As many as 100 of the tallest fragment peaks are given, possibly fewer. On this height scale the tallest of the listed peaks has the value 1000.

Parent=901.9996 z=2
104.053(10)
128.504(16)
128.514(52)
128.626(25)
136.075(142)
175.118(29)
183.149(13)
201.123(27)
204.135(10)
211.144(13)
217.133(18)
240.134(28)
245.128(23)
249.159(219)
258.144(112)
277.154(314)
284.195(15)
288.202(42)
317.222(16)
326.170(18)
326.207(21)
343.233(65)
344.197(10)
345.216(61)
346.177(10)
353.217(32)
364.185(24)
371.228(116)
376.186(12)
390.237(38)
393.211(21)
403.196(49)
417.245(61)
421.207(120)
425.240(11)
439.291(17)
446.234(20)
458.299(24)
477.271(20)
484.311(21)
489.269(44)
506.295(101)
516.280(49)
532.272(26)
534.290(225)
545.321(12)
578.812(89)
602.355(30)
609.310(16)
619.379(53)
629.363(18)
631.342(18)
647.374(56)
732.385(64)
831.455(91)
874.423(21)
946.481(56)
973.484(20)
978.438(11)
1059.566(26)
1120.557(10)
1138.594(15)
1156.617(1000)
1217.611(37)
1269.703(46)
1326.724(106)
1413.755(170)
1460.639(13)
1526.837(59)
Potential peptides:
1. IYISGLPLDVTVDELR, very strong
Modifications: none
Chemical formula: C82H135N19O26
Theoretical neutral mass: 1801.9826 Da
Precursor error: +1.2 ppm
Intensity explained: 82%
Measured neutral mass: 1801.985 Da
Stretches of unproven order: I1-Y2
Fragment annotation:
175.118: y1
288.202: y2
417.245: y3
532.272: y4
631.342: y5
732.385: y6
831.455: y7
946.481: y8
1059.566: y9
1156.617: y10
578.812: y10++
1269.703: y11
1326.724: y12
1413.755: y13
1526.837: y14
277.154: b2
390.237: b3
477.271: b4
534.290: b5
647.374: b6
516.280: b5-H2O
629.363: b6-H2O
249.159: a2
506.295: a5
619.379: a6
183.149: internal-LP-CO
201.123: internal-IS
211.144: internal-LP
240.134: internal-ISG-H2O
258.144: internal-ISG
326.170: internal-PLD
346.177: internal-YIS-H2O
364.185: internal-YIS
371.228: internal-ISGL
421.207: internal-YISG
425.240: internal-PLDV
136.075: Imm-Y

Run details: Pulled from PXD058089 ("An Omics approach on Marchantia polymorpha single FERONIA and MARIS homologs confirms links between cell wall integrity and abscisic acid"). The sample analysed here came from Marchantia polymorpha. Conditions of this sample: run type: fraction series; material: thallus with rhizoids; pooled conditions: Tak-1, Tak-2, Mpfer-1, Mpmri-1; extract: strong cation exchange fractionation; fraction: SCX fraction 7. The digest was prepared with trypsin. The measurements used Q Exactive Plus as the mass spectrometer and HCD for fragmentation.